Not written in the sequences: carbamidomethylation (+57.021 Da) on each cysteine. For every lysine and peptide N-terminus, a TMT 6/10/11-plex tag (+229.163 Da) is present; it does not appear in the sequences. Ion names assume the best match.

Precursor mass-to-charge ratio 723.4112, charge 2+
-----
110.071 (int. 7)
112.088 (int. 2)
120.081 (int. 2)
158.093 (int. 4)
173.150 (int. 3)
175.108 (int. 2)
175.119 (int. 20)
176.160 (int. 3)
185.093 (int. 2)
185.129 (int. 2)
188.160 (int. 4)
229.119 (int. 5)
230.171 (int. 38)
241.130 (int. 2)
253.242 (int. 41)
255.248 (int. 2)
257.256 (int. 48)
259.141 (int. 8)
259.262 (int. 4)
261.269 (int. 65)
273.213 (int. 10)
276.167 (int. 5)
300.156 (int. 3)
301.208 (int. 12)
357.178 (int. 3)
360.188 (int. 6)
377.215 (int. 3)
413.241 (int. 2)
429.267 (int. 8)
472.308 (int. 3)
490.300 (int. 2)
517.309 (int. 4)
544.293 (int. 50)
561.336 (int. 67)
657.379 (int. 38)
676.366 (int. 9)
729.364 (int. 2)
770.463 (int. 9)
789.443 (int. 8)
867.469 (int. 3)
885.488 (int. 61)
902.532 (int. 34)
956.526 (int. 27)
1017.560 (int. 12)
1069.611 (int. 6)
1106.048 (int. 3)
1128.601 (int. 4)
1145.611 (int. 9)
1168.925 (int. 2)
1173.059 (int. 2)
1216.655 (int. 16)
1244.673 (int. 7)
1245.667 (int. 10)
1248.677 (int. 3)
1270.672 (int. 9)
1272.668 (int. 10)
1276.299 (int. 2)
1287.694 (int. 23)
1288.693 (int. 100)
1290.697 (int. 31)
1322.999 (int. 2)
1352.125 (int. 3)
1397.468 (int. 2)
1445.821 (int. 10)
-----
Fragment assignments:
| m/z | ion |
|---|---|
| 175.119 | y1 +R |
| 276.167 | y2 +T |
| 377.215 | y3 +T |
| 490.300 | y4 +L |
| 561.336 | y5 +A |
| 676.366 | y6 +D |
| 789.443 | y7 +I |
| 902.532 | y8 +L |
| 1017.560 | y9 +D |
| 1145.611 | y10 +Q |
| 301.208 | b1 +A |
| 429.267 | b2 +Q |
| 544.293 | b3 +D |
| 657.379 | b4 +L |
| 770.463 | b5 +I |
| 885.488 | b6 +D |
| 956.526 | b7 +A |
| 1069.611 | b8 +L |
| 158.093 | y1-NH3 |
| 259.141 | y2-NH3 |
| 360.188 | y3-NH3 |
| 1128.601 | y10-NH3 |
| 273.213 | a1 |
| 1445.821 | precursor |
| 185.129 | int(AL) |
| 229.119 | int(DL) |
| 300.156 | int(IDA) |
| 357.178 | int(QDL) |
| 413.241 | int(LIDA) |
| 112.088 | imm. R-NH3 |
| 230.171 | intact tag |
Potential peptides: {"AQDLIDALTTR": "99%"}
Modifications: only the fixed ones
Theoretical neutral mass: 1444.8088 Da
Error: -0.7 ppm
Matched intensity: 53%
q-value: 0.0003
Protein: Myosin VII (MGAL_10B076755, A0A8B6H951)
Protein positions: 369-379
Residues the ladder does not order: none

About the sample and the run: Taxonomy: Mytilus galloprovincialis. Sample details: run type: fraction series; material: gills; mixed conditions: control, solvent control (acetone) and TDCPP 10 µg/L at 7 and 28 days; extract: high pH reversed-phase peptide fraction; fraction: fraction 5. The digestion used trypsin. Instrument | LTQ Orbitrap Elite.